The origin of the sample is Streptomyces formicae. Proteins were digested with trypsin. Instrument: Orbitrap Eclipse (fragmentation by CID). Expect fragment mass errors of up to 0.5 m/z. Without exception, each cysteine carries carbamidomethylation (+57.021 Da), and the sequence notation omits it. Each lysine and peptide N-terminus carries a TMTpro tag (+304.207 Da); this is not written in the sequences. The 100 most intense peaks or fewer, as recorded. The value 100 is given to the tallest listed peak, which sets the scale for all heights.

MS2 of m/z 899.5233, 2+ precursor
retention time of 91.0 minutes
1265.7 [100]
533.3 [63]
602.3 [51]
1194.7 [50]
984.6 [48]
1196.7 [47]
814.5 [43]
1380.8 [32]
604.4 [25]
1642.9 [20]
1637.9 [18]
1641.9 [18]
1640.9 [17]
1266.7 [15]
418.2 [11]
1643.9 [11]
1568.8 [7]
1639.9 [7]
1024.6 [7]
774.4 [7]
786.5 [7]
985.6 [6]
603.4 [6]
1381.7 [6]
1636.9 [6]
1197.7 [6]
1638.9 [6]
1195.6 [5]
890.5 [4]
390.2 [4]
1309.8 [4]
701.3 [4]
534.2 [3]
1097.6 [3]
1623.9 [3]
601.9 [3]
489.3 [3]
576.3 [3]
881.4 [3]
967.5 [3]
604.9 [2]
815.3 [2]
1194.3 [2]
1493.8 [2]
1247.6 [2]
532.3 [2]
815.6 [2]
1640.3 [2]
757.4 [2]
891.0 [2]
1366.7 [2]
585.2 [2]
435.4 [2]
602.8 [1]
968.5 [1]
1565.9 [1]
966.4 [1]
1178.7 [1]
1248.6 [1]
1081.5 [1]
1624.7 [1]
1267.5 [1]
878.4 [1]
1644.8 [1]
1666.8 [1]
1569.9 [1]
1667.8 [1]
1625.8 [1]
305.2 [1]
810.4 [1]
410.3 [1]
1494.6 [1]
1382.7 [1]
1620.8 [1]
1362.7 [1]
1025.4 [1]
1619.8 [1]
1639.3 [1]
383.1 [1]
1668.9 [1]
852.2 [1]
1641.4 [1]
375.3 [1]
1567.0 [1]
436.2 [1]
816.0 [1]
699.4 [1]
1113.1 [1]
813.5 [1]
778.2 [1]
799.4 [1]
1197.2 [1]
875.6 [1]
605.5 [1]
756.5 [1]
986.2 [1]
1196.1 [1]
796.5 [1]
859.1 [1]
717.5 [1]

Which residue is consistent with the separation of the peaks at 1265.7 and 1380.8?
Peak-to-peak difference 115.1; matches aspartate (D), residue mass 115.0.

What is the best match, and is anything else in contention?
#1 LDAPIPIGDLGGSLR [confident]

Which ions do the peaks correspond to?
- 1265.7: y13
- 533.3: b2
- 602.3: y6
- 1194.7: y12
- 984.6: y10
- 1196.7: b9
- 814.5: b5
- 1380.8: y14
- 604.4: b3
- 1266.7: y13 M+1
- 418.2: b1
- 1024.6: b7
- 774.4: y8
- 786.5: a5
- 985.6: y10 M+1
- 1381.7: y14 M+1
- 1195.6: y12 M+1
- 890.5: p-H2O 2+
- 390.2: a1
- 1309.8: b10
- 701.3: b4
- 534.2: b2 M+1
- 1097.6: y11
- 1623.9: b14
- 489.3: y5
- 576.3: a3
- 967.5: y10-NH3
- 815.3: b5 M+1
- 968.5: y10-NH3 M+1

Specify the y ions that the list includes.
y5, y6, y8, y10, y11, y12, y13 and y14.

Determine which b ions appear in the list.
b1, b2, b3, b4, b5, b7, b9, b10 and b14.

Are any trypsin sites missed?
The peptide contains none.